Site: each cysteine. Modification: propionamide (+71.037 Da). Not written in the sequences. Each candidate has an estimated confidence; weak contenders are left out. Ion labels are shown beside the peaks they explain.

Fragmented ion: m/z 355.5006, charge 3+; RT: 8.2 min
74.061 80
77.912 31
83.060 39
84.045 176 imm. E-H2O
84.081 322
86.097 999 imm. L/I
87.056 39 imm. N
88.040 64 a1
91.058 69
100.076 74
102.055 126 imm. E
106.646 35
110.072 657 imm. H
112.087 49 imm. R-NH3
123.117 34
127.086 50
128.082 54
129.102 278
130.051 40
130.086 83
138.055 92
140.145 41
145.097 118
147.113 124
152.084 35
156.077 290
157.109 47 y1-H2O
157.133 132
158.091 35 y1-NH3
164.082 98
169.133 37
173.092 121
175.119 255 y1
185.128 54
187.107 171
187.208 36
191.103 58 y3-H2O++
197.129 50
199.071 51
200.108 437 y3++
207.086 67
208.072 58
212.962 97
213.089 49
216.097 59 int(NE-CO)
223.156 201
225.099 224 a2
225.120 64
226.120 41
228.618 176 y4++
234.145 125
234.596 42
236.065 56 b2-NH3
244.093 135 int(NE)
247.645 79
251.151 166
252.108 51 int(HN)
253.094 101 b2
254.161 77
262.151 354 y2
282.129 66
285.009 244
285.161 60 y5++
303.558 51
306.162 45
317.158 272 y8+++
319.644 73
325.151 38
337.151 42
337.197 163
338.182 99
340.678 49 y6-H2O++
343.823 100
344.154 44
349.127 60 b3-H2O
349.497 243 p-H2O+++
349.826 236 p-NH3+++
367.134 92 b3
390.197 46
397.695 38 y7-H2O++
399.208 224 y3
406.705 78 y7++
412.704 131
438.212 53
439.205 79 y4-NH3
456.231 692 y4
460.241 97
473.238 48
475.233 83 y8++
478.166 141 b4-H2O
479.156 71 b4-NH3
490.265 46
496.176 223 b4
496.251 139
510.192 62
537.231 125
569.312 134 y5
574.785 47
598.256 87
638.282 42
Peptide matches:
- N(deam)HNEIGHSR 99%
Modifications: deamidation on N1
Elemental formula: C42H65N17O16
Monoisotopic mass: 1063.4795 Da
Intensity explained: 55%
From protein: Sideroflexin-2 (SFXN2, Q5EA43)
Precursor neutral mass: 1063.480 Da
Order taken from the database: none

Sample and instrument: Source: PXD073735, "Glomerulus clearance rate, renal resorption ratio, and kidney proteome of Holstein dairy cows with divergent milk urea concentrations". Biological source: Bos taurus. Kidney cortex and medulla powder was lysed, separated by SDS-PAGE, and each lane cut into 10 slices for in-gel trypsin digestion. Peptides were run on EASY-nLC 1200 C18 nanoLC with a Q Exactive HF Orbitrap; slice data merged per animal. The sample: strain: German Holstein; material: kidney cortex and medulla; medium: total mixed ration, 15% crude protein. The proteins had been digested by trypsin. The instrument in this experiment was Q Exactive HF.